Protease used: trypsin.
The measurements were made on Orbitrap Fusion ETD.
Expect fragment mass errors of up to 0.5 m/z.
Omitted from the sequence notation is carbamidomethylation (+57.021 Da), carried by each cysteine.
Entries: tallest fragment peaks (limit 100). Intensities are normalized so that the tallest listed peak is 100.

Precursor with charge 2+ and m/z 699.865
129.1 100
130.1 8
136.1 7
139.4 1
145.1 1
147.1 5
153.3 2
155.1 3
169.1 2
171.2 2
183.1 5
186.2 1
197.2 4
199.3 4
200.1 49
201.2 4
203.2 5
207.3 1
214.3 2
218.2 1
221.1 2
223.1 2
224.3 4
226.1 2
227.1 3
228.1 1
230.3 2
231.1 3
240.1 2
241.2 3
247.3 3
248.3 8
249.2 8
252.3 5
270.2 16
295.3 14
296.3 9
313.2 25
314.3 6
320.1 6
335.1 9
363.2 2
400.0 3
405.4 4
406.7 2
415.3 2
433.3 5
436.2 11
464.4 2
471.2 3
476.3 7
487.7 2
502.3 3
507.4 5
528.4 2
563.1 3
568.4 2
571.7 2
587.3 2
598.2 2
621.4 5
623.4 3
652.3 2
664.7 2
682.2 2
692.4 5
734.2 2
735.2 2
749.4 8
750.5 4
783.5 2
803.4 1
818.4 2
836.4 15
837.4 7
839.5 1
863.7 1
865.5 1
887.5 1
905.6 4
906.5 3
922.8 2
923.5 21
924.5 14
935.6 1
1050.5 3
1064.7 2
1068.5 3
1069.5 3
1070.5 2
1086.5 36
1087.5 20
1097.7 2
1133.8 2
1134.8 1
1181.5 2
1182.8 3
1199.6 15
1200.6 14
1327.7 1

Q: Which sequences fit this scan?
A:
* AKIYSSGANATSTK (confidence 99%)

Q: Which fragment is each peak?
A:
* 147.1 = y1
* 248.3 = y2
* 335.1 = y3
* 436.2 = y4
* 507.4 = y5
* 621.4 = y6
* 692.4 = y7
* 749.4 = y8
* 836.4 = y9
* 923.5 = y10
* 1086.5 = y11
* 1199.6 = y12
* 200.1 = b2
* 313.2 = b3
* 476.3 = b4
* 129.1 = y1-H2O
* 231.1 = y2-NH3
* 818.4 = y9-H2O
* 1068.5 = y11-H2O
* 183.1 = b2-NH3
* 295.3 = b3-H2O
* 136.1 = imm Y
* 837.4 = y9 isotope
* 924.5 = y10 isotope
* 1087.5 = y11 isotope
* 1200.6 = y12 isotope